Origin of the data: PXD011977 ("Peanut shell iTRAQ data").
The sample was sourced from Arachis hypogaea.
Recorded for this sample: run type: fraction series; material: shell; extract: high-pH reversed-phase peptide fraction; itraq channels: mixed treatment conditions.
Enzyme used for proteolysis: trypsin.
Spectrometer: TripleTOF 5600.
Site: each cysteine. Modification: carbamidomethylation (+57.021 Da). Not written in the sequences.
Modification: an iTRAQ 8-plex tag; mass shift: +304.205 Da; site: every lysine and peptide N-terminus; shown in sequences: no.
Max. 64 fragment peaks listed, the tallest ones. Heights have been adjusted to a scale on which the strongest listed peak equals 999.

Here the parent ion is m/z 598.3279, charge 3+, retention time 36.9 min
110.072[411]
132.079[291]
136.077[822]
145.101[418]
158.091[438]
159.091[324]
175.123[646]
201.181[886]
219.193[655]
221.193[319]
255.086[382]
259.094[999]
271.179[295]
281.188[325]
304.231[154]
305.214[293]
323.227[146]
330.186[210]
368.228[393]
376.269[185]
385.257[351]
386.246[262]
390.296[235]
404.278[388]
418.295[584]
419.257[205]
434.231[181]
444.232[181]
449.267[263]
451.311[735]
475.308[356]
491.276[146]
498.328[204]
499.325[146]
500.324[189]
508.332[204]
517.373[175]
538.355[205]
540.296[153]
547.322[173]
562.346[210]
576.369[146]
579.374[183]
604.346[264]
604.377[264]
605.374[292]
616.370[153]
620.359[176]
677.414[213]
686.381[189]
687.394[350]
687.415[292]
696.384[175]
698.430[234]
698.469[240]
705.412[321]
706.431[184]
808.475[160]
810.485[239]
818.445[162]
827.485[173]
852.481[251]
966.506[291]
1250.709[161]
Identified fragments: 385.257 = y3 +PLR | 698.469 = y6 +TVI | 827.485 = y7 +E | 418.295 = b1 +L | 705.412 = b4 +GET | 852.481 = b5 +F | 966.506 = b6 +N | 158.091 = y1-NH3 | 271.179 = y2-NH3 | 368.228 = y3-NH3 | 810.485 = y7-NH3 | 687.394 = b4-H2O | 390.296 = a1 | 576.369 = a3 | 677.414 = a4 | 305.214 = cleaved tag
Sequence: LGETFNETVIPLR - 0.98
Formula: C74[13C]7H133N20[15N]O24; Intensity explained: 25%; Backbone bonds with an ion: 6 of 12; From protein: Splicing factor 3B subunit (Ahy_A09g041801, A0A445BDU9); Location: 765-777; Protein's organism: Arachis hypogaea; Observed mass: 1791.962 Da; Order taken from the database: G2-T4, T8-I10, P11-R13